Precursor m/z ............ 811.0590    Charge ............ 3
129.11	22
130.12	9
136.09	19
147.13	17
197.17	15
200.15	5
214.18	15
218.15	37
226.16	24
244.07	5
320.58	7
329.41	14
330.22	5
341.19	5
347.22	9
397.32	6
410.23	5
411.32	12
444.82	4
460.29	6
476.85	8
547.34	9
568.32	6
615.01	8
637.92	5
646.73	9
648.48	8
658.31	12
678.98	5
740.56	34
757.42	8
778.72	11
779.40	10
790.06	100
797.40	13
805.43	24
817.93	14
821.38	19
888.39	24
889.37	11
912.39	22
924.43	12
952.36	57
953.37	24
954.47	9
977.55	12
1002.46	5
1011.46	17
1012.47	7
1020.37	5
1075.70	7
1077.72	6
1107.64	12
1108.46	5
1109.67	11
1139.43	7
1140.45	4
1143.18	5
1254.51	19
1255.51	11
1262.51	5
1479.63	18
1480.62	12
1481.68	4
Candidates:
1) GRPVTM(ox)YMPKDQVDSYSLEAK | 98%
Calculated mass: 2430.1559 Da
Intensity explained: 64%
Backbone bonds with an ion: 15 of 20
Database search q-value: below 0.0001
Annotation: 147.13: y1 +K, 218.15: y2 +A, 347.22: y3 +E, 460.29: y4 +L, 547.34: y5 +S, 797.40: y7 +SY, 912.39: y8 +D, 1011.46: y9 +V, 1139.43: y10 +Q, 1254.51: y11 +D, 1479.63: y13 +PK, 740.56: y13 2+, 1109.67: y19 2+, 214.18: b2 +GR, 410.23: b4 +PV, 658.31: b6 +TM(ox), 821.38: b7 +Y, 411.32: b7 2+, 952.36: b8 +M, 476.85: b8 2+, 646.73: b11 2+ +PKD, 817.93: b14 2+ +QVD, 1107.64: b19 2+, 1143.18: b20 2+ +A, 129.11: y1-H2O, 200.15: y2-H2O, 779.40: y7-H2O, 1002.46: y17-H2O 2+, 637.92: b11-H2O 2+, 977.55: b17-H2O 2+, 924.43: a8, 805.43: precursor-H2O 3+, 136.09: Imm-Y, 953.37: b8 M+1, 1012.47: y9 M+1, 1140.45: y10 M+1, 1255.51: y11 M+1, 1480.62: y13 M+1

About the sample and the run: Taxonomy: Mus musculus. Recorded for this sample: strain: Swiss; material: embryonic cerebral cortex lysate; time: embryonic day 13.5; extract: Strep-Tactin pull-down, on-bead tryptic digest. Proteolysis was carried out with trypsin. Instrument = Orbitrap Fusion; fragmentation = HCD. Fragment tolerance: 0.5 m/z.